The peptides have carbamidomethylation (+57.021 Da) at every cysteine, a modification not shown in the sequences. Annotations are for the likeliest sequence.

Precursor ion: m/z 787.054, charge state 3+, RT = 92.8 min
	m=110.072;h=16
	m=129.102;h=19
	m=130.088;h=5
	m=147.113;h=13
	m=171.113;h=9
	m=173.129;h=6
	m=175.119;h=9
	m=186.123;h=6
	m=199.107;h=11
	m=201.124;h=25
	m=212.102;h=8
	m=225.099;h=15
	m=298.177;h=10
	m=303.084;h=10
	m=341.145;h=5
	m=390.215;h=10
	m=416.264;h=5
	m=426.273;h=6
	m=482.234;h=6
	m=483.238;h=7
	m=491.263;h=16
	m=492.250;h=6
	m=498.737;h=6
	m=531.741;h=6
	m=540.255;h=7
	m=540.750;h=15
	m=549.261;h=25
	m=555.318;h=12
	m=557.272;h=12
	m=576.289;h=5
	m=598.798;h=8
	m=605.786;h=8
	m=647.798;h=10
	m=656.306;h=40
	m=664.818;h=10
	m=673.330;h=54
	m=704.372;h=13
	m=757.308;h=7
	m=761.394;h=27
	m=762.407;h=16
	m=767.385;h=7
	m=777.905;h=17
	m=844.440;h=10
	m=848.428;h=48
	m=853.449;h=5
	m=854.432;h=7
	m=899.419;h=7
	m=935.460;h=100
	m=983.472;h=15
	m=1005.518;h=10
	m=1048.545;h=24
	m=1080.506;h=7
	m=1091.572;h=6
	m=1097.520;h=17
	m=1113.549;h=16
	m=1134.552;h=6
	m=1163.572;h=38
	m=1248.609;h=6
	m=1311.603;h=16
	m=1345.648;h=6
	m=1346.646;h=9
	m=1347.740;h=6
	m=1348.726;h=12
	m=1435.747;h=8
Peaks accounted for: 147.11 -> y1 +K | 390.22 -> y3 +GW | 491.26 -> y4 +T | 704.37 -> y7 +GGV | 761.39 -> y8 +G | 848.43 -> y9 +S | 935.46 -> y10 +S | 1048.55 -> y11 +I | 1163.57 -> y12 +D | 199.11 -> b2 +TP | 298.18 -> b3 +V | 426.27 -> b4 +K | 555.32 -> b5 +E | 854.43 -> b8 +PN(deam)S | 983.47 -> b9 +E | 1097.52 -> b10 +N | 549.26 -> b10 2+ | 598.80 -> b11 2+ +V | 1311.60 -> b12 +D | 656.31 -> b12 2+ | 129.10 -> y1-H2O | 130.09 -> y1-NH3 | 483.24 -> b9-H2O 2+ | 540.26 -> b10-H2O 2+ | 540.75 -> b10-NH3 2+ | 647.80 -> b12-NH3 2+ | 171.11 -> a2 | 173.13 -> int. IS-CO | 201.12 -> int. IS
Rank 1: TPVKEPN(deam)SENVDISSGGGVTGWK
Confidence: 95%
Molecular formula: C101H159N27O38; Calculated mass: 2358.1339 Da; Intensity explained: 62%; Bond coverage: 16 of 22; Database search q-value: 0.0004; Protein's organism: Homo sapiens; Precursor neutral mass: 2358.140 Da; Order not shown by the fragments: T1-P2, P6-S8, G17-V19, G21-W22

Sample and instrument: Sample species: Homo sapiens. Sample conditions: material: brain tissue; clinical group: idiopathic Parkinson's disease. enzyme=trypsin. Instrument and fragmentation method: Q Exactive HF, HCD.